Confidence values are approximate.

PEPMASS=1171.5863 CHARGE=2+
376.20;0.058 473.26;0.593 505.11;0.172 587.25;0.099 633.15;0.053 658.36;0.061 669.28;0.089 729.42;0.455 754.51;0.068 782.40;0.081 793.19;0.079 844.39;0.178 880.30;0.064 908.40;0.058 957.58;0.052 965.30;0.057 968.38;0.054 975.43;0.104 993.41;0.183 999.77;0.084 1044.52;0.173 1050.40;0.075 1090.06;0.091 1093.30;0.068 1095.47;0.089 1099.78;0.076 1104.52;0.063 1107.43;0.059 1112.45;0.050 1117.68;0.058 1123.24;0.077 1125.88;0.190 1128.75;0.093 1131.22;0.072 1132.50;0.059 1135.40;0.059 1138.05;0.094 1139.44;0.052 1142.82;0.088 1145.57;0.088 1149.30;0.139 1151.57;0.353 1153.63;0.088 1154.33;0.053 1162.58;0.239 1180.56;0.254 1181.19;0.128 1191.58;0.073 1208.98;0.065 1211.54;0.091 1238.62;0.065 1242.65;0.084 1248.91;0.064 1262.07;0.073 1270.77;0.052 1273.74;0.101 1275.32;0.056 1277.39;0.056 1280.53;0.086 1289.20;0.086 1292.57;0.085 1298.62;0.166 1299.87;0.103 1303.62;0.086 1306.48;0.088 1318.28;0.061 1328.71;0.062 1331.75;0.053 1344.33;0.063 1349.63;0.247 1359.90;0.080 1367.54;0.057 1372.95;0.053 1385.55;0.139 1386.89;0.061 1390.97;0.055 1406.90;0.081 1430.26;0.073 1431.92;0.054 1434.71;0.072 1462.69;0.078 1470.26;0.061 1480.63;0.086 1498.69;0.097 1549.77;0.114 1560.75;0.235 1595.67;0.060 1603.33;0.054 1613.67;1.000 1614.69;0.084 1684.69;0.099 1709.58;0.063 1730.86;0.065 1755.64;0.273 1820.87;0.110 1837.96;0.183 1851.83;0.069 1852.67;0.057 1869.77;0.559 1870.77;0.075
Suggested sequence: [+229.1629]-C[+57.0215]DQC[+57.0215]SLGTFSLDAANPK[+229.1629]
Probability: 90%
Also possible: none
Precursor mass error: +5.6 ppm
Bonds covered: 15 of 16
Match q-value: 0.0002
Protein: Laminin subunit alpha-5 (LAMA5, O15230)
Order not fixed by the main ion series: C1-D2
Fragment assignments: 1613.67 b12, 473.26 y2, 1869.77 b15, 729.42 y5, 1151.57 b8, 1755.64 b14, 1349.63 y11, 1162.58 precursor-18^2, 1837.96 y15, 993.41 b6, 844.39 y6, 1044.52 y8, 505.11 b2, 1298.62 b9, 1385.55 b10, 1549.77 y13, 1820.87 y15-17, 975.43 b6-18, 1684.69 b13, 587.25 y3, 1498.69 b11, 1480.63 b11-18, 1280.53 b9-18, 1292.57 y10, 1614.69 b12+i, 793.19 b4, 1462.69 y12, 1050.40 b7, 1870.77 b15+i, 1191.58 y9, 1851.83 b15-18, 880.30 b5, 658.36 y4, 1595.67 b12-18, 376.20 y1, 965.30 a6, 1367.54 b10-18, 633.15 b3, 1331.75 y11-18, 957.58 y7

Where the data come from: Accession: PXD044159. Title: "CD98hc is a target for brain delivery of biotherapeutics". Origin (species): Homo sapiens. Protease for the digest: trypsin. Instrument used: Orbitrap Fusion. Fragmentation used: CID. The fragment scans are low resolution (about ±0.5 m/z).